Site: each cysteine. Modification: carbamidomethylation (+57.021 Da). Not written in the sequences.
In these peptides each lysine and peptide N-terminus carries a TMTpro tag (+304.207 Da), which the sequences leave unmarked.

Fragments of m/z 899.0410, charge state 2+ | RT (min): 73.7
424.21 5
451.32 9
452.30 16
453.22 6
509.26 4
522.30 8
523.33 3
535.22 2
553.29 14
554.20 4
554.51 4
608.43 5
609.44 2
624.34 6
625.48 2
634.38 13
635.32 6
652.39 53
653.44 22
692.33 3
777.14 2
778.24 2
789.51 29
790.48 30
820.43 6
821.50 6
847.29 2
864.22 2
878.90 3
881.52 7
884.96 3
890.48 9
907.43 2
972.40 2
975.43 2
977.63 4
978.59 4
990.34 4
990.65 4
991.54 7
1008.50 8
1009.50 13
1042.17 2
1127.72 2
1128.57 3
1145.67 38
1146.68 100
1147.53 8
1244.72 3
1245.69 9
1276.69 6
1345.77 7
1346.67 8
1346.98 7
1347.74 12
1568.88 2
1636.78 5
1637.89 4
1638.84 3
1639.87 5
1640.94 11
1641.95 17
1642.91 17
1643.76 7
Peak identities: y1 +K 451.32; y2 +A 522.30; y4 +GL 692.33; y5 +P 789.51; y7 +ST 977.63; y9 +PA 1145.67; y10 +V 1244.72; y11 +T 1345.77; b1 +F 452.30; b2 +T 553.29; b3 +V 652.39; b5 +PA 820.43; b6 +S 907.43; b7 +T 1008.50; b11 1346.67; y9-H2O 1127.72; y9-NH3 1128.57; b2-H2O 535.22; b3-H2O 634.38; b7-H2O 990.65; b7-NH3 991.54; a1 424.21; a3 624.34; b1 iso1 453.22; y2 iso1 523.33; b2 iso1 554.20; b3 iso1 653.44
Putative peptide: FTVPASTPGLAK
Estimated confidence: 0.99
Mods: only the fixed ones | Formula: C71[13C]14H139N15[15N]4O22 | Theoretical neutral mass: 1796.0693 Da | Intensity explained: 46% | Bonds covered: 9 of 11 | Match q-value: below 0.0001 | Protein: Peptidase C39-like domain-containing protein (KY5_1182c, A0A291Q361) | Protein positions: 222-233 | Protein's organism: Streptomyces formicae | Order not fixed by the main ion series: P4-A5, G9-L10

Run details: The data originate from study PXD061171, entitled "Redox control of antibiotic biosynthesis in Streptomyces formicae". Sample: Streptomyces formicae. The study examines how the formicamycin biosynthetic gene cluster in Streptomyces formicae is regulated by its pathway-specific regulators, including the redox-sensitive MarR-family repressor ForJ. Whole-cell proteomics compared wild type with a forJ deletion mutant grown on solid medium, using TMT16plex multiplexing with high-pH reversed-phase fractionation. Sample conditions: material: whole-cell biomass; medium: SFM agar; time: 5 days growth. The peptides come from proteins digested with trypsin. Note that the data were acquired on Orbitrap Eclipse with CID fragmentation. Expect fragment mass errors of up to 0.5 m/z.